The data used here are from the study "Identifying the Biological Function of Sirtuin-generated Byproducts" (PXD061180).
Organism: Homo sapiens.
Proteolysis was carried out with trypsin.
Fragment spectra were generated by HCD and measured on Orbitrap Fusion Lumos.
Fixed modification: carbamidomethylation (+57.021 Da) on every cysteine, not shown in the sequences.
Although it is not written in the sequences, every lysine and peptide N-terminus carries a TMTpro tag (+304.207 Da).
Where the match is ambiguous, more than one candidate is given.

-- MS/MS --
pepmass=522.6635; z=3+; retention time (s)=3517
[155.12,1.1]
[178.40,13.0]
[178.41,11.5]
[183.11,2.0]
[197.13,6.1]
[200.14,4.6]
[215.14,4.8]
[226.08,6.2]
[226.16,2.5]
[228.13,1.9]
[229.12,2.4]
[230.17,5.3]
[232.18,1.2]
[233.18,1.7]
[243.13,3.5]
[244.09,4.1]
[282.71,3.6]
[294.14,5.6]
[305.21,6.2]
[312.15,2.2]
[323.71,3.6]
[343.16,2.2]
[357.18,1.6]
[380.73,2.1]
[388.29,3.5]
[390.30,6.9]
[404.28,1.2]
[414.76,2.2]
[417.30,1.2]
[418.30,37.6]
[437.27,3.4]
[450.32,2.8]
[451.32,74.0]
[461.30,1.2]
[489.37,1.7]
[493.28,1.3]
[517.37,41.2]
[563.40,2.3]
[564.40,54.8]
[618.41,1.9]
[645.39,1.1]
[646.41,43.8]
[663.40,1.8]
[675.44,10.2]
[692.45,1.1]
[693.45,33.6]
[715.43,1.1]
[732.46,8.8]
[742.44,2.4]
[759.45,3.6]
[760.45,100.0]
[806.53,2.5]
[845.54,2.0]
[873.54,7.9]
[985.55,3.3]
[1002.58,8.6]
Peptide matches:
  IVENIELK 99%
PTMs: only the fixed ones
Calculated monoisotopic mass: 1564.9685 Da
Error: +0.1 ppm
Explained intensity: 85%
Bonds covered: 7 of 7
Organism: Homo sapiens
Neutral mass: 1564.969 Da
Stretches of unproven order: none
Fragment annotation: internal NI-CO (200.14), internal IE-CO (215.14), internal EN-H2O (226.08), y1^2 (226.16), internal NI (228.13), internal VE (229.12), internal IE (243.13), internal EN (244.09), y2^2 (282.71), tag ion (305.21), internal VEN (343.16), internal ENI (357.18), a1 (390.30), b1 (418.30), y1 (451.32), a2 (489.37), b2 (517.37), y2 (564.40), a3 (618.41), b3 (646.41), y3-H2O (675.44), y3 (693.45), a4 (732.46), b4-H2O (742.44), b4 (760.45), y4 (806.53), a5 (845.54), b5 (873.54), b6-NH3 (985.55), b6 (1002.58)